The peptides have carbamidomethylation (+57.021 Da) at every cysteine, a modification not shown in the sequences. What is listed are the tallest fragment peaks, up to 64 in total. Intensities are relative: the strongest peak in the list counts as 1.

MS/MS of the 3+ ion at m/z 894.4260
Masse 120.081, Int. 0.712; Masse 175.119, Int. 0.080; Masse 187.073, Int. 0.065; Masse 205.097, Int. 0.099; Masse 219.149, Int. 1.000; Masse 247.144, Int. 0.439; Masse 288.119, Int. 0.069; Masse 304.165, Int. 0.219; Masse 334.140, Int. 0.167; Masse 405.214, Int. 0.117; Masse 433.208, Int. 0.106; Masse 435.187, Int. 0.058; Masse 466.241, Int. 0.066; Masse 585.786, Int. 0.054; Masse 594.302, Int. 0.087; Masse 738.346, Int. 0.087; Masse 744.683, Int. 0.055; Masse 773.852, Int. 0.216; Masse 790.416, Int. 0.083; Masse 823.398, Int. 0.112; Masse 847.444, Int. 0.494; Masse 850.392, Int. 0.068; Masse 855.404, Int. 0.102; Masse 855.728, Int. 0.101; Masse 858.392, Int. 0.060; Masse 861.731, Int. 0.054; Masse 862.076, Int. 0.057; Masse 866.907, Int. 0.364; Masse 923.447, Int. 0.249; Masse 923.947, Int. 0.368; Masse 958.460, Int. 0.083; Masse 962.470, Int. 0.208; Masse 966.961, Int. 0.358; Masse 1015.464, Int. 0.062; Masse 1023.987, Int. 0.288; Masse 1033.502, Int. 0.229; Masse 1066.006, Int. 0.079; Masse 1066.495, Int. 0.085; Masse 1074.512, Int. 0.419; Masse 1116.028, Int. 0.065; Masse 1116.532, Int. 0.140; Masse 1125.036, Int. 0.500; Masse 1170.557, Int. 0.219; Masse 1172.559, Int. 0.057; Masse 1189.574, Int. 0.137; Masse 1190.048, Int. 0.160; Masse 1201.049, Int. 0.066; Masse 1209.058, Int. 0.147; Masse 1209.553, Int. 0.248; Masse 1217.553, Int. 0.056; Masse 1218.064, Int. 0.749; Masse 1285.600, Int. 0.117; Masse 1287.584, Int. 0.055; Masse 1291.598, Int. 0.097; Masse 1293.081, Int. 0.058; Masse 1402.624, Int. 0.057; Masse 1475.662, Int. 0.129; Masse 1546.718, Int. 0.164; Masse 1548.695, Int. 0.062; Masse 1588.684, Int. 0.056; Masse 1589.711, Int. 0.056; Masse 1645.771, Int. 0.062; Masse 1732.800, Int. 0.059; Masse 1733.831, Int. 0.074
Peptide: VFGETTNSLSVAW[Trp->Kynurenin]DHADGPVQQYR
Probability correct: 0.90
Modifications: oxidation to kynurenine on W13 | Molecular formula: C117H173N33O40 | Calculated monoisotopic mass: 2680.2518 Da | Intensity explained: 89% | Bonds covered: 22 of 23 | Protein match: Collagen type XII alpha 1 chain (Col12a1, A0A0G2KAJ7) | Taxon: Rattus norvegicus | Order taken from the database: P19-V20
Explained peaks:
Masse 120.081, Int. 0.712 = imm(F); Masse 175.119, Int. 0.080 = y1; Masse 187.073, Int. 0.065 = int(GE); Masse 205.097, Int. 0.099 = int(FG); Masse 219.149, Int. 1.000 = a2; Masse 247.144, Int. 0.439 = b2; Masse 288.119, Int. 0.069 = int(GET); Masse 304.165, Int. 0.219 = b3; Masse 334.140, Int. 0.167 = int(FGE); Masse 405.214, Int. 0.117 = a4; Masse 433.208, Int. 0.106 = b4; Masse 435.187, Int. 0.058 = int(FGET); Masse 466.241, Int. 0.066 = y3; Masse 585.786, Int. 0.054 = y10^2+; Masse 594.302, Int. 0.087 = y4; Masse 738.346, Int. 0.087 = y12^2+; Masse 744.683, Int. 0.055 = unknown; Masse 773.852, Int. 0.216 = y13^2+; Masse 790.416, Int. 0.083 = y6; Masse 823.398, Int. 0.112 = y14^2+; Masse 847.444, Int. 0.494 = y7; Masse 850.392, Int. 0.068 = unknown; Masse 855.404, Int. 0.102 = unknown; Masse 855.728, Int. 0.101 = unknown; Masse 858.392, Int. 0.060 = y15-17^2+; Masse 861.731, Int. 0.054 = unknown; Masse 862.076, Int. 0.057 = unknown; Masse 866.907, Int. 0.364 = y15^2+; Masse 923.447, Int. 0.249 = y16^2+; Masse 923.947, Int. 0.368 = y16^2+ isotope; Masse 958.460, Int. 0.083 = y17-17^2+; Masse 962.470, Int. 0.208 = y8; Masse 966.961, Int. 0.358 = y17^2+; Masse 1015.464, Int. 0.062 = y18-17^2+; Masse 1023.987, Int. 0.288 = y18^2+; Masse 1033.502, Int. 0.229 = y9; Masse 1066.006, Int. 0.079 = y19-17^2+; Masse 1066.495, Int. 0.085 = unknown; Masse 1074.512, Int. 0.419 = y19^2+; Masse 1116.028, Int. 0.065 = y20-18^2+; Masse 1116.532, Int. 0.140 = y20-17^2+; Masse 1125.036, Int. 0.500 = y20^2+; Masse 1170.557, Int. 0.219 = y10; Masse 1172.559, Int. 0.057 = b22^2+; Masse 1189.574, Int. 0.137 = y21^2+; Masse 1190.048, Int. 0.160 = unknown; Masse 1201.049, Int. 0.066 = unknown; Masse 1209.058, Int. 0.147 = y22-18^2+; Masse 1209.553, Int. 0.248 = y22-17^2+; Masse 1217.553, Int. 0.056 = unknown; Masse 1218.064, Int. 0.749 = y22^2+; Masse 1285.600, Int. 0.117 = y11; Masse 1287.584, Int. 0.055 = unknown; Masse 1291.598, Int. 0.097 = y23^2+; Masse 1293.081, Int. 0.058 = unknown; Masse 1402.624, Int. 0.057 = unknown; Masse 1475.662, Int. 0.129 = y12; Masse 1546.718, Int. 0.164 = y13; Masse 1548.695, Int. 0.062 = unknown; Masse 1588.684, Int. 0.056 = unknown; Masse 1589.711, Int. 0.056 = unknown; Masse 1645.771, Int. 0.062 = y14; Masse 1732.800, Int. 0.059 = y15; Masse 1733.831, Int. 0.074 = unknown

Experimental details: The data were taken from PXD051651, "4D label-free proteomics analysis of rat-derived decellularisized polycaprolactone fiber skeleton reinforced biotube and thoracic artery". The sample comes from Rattus norvegicus. Recorded for this sample: material: decellularized polycaprolactone fiber reinforced biotube. The peptides come from proteins digested with trypsin. Run on Orbitrap Fusion, fragmented with HCD.